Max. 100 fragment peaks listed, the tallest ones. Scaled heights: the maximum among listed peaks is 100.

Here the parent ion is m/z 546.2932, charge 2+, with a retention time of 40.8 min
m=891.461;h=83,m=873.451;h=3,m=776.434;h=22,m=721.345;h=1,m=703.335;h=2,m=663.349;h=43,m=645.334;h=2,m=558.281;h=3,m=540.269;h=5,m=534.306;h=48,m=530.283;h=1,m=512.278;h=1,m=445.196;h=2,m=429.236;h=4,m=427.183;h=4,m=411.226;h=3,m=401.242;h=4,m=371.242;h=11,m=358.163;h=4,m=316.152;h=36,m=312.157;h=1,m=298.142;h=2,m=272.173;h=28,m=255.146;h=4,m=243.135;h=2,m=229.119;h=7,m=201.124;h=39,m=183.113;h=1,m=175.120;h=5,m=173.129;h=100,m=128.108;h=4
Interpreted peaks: 173.129 a2, 891.461 y7, 534.306 y4, 663.349 y5, 201.124 b2, 316.152 b3, 272.173 y2, 776.434 y6, 371.242 y3, 229.119 int ID, 175.120 y1, 540.269 b5-H2O, 255.146 y2-NH3, 358.163 int DLE, 401.242 a4, 429.236 b4, 873.451 y7-H2O, 411.226 b4-H2O, 558.281 b5, 298.142 b3-H2O, 243.135 int LE, 703.335 b6-H2O, 645.334 y5-H2O, 721.345 b6, 183.113 b2-H2O, 530.283 a5
Putative IDs:
1. SIDLEYVPR, probability 0.99
Modified residues: none | Monoisotopic mass: 1090.5659 Da | Intensity explained: 98% | Observed mass: 1090.572 Da | Residues whose order the peaks leave open: S1-I2

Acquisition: Sample origin: Homo sapiens. The experiment used HCD for fragmentation.